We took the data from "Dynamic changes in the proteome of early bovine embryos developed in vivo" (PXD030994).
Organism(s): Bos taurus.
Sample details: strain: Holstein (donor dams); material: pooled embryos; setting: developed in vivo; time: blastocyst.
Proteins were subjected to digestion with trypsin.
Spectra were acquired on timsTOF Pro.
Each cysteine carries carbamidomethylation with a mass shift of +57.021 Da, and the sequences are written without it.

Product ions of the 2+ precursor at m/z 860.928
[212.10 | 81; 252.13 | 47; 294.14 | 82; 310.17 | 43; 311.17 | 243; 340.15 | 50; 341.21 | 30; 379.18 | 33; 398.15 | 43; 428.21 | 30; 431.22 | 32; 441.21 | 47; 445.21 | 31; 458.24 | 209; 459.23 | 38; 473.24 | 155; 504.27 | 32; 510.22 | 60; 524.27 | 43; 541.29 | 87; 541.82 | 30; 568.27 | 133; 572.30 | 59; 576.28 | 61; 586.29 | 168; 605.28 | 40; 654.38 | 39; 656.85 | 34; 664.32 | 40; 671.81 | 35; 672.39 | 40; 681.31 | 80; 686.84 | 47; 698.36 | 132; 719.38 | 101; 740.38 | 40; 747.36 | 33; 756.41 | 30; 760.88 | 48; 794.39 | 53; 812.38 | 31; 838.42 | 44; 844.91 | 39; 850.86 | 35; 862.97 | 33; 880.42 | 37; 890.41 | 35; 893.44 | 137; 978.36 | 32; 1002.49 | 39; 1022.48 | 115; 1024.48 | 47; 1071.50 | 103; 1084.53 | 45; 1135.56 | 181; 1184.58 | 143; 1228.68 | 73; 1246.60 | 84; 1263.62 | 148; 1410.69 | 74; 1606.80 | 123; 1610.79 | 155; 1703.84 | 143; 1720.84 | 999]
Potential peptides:
* NPVFQLESSFVYYK, high
PTMs: none
Calculated monoisotopic mass: 1719.8508 Da
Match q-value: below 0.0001
Order not fixed by the main ion series: Y13-K14
Peaks accounted for: 212.10 -> b2, 294.14 -> b3-NH3, 310.17 -> y2, 311.17 -> b3, 441.21 -> b4-NH3, 458.24 -> b4, 473.24 -> y3, 572.30 -> y4, 586.29 -> b5, 719.38 -> y5, 893.44 -> y7, 1002.49 -> b9, 1022.48 -> y8, 1135.56 -> y9, 1246.60 -> y10-NH3, 1263.62 -> y10, 1410.69 -> y11, 1606.80 -> y13, 1720.84 -> p